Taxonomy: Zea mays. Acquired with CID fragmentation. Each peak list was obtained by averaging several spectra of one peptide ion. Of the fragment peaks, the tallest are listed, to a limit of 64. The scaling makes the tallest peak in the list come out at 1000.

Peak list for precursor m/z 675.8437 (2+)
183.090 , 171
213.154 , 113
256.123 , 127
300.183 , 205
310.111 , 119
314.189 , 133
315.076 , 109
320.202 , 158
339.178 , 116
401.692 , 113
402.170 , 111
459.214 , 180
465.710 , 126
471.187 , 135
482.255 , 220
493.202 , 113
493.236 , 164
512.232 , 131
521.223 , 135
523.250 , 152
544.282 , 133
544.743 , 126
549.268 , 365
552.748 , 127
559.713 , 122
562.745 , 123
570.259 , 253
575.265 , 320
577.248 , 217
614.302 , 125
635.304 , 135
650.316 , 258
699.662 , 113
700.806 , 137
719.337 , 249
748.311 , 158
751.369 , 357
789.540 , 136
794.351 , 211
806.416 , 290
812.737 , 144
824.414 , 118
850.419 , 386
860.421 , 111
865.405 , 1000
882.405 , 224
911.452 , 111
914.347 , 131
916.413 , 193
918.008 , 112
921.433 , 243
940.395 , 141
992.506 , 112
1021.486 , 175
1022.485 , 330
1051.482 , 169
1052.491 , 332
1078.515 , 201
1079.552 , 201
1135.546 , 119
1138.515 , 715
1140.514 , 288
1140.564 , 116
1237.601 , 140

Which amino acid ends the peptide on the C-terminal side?
It is arginine (R).

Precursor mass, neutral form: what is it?
The calculation (m/z − 1.00728) × 2 returns 1349.673 Da.

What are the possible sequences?
#1 IVSWNTTSWTR: 99%

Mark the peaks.
m/z 549.268: y4
m/z 650.316: y5
m/z 751.369: y6
m/z 865.405: y7
m/z 1051.482: y8
m/z 1138.515: y9
m/z 1237.601: y10
m/z 213.154: b2
m/z 300.183: b3
m/z 402.170: internal WNT